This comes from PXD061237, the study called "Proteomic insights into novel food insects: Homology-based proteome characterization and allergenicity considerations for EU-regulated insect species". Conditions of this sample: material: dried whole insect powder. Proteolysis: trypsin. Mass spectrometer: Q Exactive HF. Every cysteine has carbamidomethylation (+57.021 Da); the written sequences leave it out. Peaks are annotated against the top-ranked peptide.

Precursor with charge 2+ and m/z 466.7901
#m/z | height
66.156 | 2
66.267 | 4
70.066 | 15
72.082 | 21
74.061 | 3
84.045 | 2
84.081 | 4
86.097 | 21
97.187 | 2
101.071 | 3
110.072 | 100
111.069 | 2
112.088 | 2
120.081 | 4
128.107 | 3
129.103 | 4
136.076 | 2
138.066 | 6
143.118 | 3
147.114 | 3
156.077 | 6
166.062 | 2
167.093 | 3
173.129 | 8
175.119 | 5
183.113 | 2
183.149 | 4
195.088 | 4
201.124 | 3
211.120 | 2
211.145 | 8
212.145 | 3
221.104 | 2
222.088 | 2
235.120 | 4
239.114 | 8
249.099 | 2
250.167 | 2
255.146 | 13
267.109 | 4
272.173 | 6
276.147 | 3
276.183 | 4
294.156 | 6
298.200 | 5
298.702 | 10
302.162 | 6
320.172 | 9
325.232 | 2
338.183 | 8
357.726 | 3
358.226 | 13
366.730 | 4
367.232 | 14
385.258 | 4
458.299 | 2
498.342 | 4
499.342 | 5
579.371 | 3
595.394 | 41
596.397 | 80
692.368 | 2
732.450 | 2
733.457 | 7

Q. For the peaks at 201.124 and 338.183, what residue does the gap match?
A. For a gap of 137.059, the match is histidine (H), with residue mass 137.059.

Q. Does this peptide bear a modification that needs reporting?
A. No reportable modification.

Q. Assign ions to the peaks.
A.
ion	m/z
y1+	175.119
y2+	272.173
y3+	385.258
y4+	498.342
y5+	595.394
y5++	298.200
y6+	732.450
y6++	366.730
b2+	201.124
b3+	338.183
y2-NH3+	255.146
b2-H2O+	183.113
b3-H2O+	320.172
a2+	173.129
internal PL-CO	183.149
internal TH-CO	211.120
internal PL	211.145
internal TH-H2O	221.104
internal HP	235.120
internal TH	239.114
imm(P)	70.066
imm(V)	72.082
imm(T)	74.061
imm(L/I)	86.097
imm(H)	110.072
imm(R-NH3)	112.088
internal PL isotope	212.145

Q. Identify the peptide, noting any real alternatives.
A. VTHPLLPR [very strong, 99%]